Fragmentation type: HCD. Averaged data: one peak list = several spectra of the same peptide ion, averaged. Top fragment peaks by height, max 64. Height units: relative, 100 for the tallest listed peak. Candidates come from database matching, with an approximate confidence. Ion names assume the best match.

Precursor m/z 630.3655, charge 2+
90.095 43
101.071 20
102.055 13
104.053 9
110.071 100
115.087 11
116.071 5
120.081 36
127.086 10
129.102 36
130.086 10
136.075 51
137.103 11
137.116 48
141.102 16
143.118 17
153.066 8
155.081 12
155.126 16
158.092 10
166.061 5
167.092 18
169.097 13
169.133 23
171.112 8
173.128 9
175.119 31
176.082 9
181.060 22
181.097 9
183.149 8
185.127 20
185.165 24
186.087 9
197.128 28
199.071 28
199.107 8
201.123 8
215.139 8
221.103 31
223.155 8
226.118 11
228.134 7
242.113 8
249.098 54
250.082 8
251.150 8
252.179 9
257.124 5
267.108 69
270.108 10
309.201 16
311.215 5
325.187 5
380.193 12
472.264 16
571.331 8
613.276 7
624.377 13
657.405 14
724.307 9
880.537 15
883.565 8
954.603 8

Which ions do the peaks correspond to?
- a1, 102.06
- Imm-H, 110.07
- Imm-Y, 136.08
- y1-H2O, 137.12
- y1, 155.13
- b2-H2O, 249.10
- y2, 252.18
- b2, 267.11
- y3, 309.20
- b3, 380.19
- y4, 472.26
- y5, 571.33
- y8, 880.54

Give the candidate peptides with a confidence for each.
EHIPVLVYGPK(+8)
Probability: 0.99